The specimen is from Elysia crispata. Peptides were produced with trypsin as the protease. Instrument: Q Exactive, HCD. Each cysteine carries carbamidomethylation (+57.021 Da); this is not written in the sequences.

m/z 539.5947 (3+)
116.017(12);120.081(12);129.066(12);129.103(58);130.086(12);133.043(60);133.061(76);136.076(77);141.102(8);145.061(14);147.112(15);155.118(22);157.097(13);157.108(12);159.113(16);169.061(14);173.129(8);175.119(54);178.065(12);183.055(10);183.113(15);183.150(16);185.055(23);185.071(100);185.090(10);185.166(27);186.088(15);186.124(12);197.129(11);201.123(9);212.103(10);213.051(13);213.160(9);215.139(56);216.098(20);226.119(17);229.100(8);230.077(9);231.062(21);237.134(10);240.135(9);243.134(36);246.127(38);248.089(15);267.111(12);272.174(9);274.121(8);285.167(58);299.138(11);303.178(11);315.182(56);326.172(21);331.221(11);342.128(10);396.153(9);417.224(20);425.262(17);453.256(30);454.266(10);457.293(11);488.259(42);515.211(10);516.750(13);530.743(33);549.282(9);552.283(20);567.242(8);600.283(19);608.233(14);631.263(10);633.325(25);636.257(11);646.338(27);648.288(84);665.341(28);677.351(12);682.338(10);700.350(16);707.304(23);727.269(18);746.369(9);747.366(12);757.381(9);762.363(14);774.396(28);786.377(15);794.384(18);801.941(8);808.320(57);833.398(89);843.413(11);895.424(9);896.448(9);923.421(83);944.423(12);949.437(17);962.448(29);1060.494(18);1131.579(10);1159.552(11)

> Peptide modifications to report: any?
None to report.

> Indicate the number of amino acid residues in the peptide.
Its length is 14 residues.

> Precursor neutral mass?
By the relation M = (m/z − 1.00728) × 3, M is 1615.762 Da.

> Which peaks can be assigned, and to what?
133.061 (y(1) +N) | 248.089 (y(2) +D) | 285.167 (b(2) +RQ) | 453.256 (b(4) +PA) | 665.341 (b(6) +PD) | 794.384 (b(7) +E) | 923.421 (b(8) +E) | 1060.494 (b(9) +H) | 530.743 (b(9)++) | 1159.552 (b(10) +V) | 230.077 (y(2)-H2O) | 231.062 (y(2)-NH3) | 425.262 (a(4)) | 895.424 (a(8))

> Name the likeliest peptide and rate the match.
- RQPAPDEEHVPLDN [very high, 99%]
Looks chimeric with: IEAESELER (2+, m/z 538.27): 175.119 (y(1)) | 243.134 (b(2)) | 633.325 (y(5)) | 762.363 (y(6)) | 833.398 (y(7)) | 962.448 (y(8))